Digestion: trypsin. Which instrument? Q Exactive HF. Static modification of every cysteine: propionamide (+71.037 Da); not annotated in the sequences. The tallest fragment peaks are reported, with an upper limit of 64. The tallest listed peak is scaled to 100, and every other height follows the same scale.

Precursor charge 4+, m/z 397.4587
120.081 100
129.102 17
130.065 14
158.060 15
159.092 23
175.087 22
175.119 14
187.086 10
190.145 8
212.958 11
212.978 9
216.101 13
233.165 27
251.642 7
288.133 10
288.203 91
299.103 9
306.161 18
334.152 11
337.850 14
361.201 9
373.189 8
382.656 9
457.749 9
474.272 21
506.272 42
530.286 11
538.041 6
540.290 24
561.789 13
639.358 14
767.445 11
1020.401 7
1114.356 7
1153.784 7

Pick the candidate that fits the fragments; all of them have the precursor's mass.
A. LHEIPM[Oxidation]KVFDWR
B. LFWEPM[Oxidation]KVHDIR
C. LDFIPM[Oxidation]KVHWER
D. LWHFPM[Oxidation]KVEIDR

Result: B, LFWEPM[Oxidation]KVHDIR. Matched b and y ions per candidate: 2 for A, 8 for B, 1 for C and 1 for D.

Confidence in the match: confident
Fragment annotation: 175.119 y1 +R; 288.203 y2 +I; 540.290 y4 +HD; 639.358 y5 +V; 767.445 y6 +K; 457.749 y7^2 +M[Oxidation]; 506.272 y8^2 +P; 337.850 y8^3; 474.272 y8-64^2; 561.789 y9-18^2; 233.165 a2; 306.161 FW-28 internal; 334.152 FW internal; 373.189 PM[Oxidation]K internal; 120.081 imm(F); 159.092 imm(W)